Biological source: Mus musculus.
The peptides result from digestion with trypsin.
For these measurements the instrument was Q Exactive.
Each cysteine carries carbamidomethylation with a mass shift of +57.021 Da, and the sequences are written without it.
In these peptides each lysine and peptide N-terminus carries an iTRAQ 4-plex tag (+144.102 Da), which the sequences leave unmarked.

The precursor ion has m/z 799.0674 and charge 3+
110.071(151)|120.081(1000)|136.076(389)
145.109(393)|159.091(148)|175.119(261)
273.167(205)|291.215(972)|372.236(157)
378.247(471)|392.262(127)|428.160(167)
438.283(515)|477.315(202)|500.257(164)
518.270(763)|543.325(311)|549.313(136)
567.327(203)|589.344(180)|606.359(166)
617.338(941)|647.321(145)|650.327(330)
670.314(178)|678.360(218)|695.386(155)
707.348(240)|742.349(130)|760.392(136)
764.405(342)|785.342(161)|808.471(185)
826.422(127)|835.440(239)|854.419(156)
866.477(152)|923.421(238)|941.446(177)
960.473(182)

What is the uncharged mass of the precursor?
The expression (m/z − 1.00728) × 3 evaluates to 2394.180 Da.

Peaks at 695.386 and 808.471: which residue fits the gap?
Subtraction gives 113.085, which matches the residue mass of leucine or isoleucine (L/I) (113.084).

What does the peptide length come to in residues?
Number of residues: 18.

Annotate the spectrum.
{"291.22": "y(1)", "438.28": "y(2)", "567.33": "y(3)", "695.39": "y(4)", "808.47": "y(5)", "518.27": "b(4)", "617.34": "b(5)", "764.41": "b(6)", "835.44": "b(7)", "549.31": "y(3)-H2O", "678.36": "y(4)-NH3", "500.26": "b(4)-H2O", "589.34": "a(5)", "120.08": "F immonium", "145.11": "intact tag"}

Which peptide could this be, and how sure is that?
{"ATSNVFAM(ox)FDQSQIQEFK": 0.99}

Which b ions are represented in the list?
b4, b5, b6 and b7.